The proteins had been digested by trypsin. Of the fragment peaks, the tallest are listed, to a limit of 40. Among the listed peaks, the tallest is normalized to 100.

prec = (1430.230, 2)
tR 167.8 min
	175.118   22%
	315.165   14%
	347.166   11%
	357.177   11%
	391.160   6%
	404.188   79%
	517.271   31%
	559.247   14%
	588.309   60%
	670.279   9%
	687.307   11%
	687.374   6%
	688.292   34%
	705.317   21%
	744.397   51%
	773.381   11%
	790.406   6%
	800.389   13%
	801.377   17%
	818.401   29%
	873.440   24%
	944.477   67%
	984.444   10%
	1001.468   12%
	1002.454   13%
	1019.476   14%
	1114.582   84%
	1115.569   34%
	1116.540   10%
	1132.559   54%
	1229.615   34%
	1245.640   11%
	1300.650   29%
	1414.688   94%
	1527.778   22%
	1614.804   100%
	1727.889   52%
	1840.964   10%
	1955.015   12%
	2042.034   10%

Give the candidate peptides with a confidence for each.
SGGLFNELSNIISINADGIAEGVAIGGDR (0.99)

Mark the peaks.
- 175.12: y1
- 347.17: y3
- 404.19: y4
- 517.27: y5
- 588.31: y6
- 687.37: y7
- 744.40: y8
- 873.44: y9
- 944.48: y10
- 1114.58: y12
- 1229.62: y13
- 1300.65: y14
- 1414.69: y15
- 1527.78: y16
- 1614.80: y17
- 1727.89: y18
- 1840.96: y19
- 1955.02: y20
- 2042.03: y21
- 315.17: b4
- 705.32: b7
- 818.40: b8
- 1019.48: b10
- 1132.56: b11
- 1245.64: b12
- 559.25: b6-17
- 687.31: b7-18
- 688.29: b7-17
- 800.39: b8-18
- 801.38: b8-17
- 1001.47: b10-18
- 1002.45: b10-17
- 790.41: a8
- 357.18: int(NEL)
- 391.16: int(FNE)

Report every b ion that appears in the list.
b4, b7, b8, b10, b11 and b12.

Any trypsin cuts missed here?
None were missed.

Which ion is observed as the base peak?
That peak, m/z 1614.804, is y17: the last 17 residues (SINADGIAEGVAIGGDR), charge 1+.

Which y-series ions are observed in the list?
y1, y3, y4, y5, y6, y7, y8, y9, y10, y12, y13, y14, y15, y16, y17, y18, y19, y20 and y21.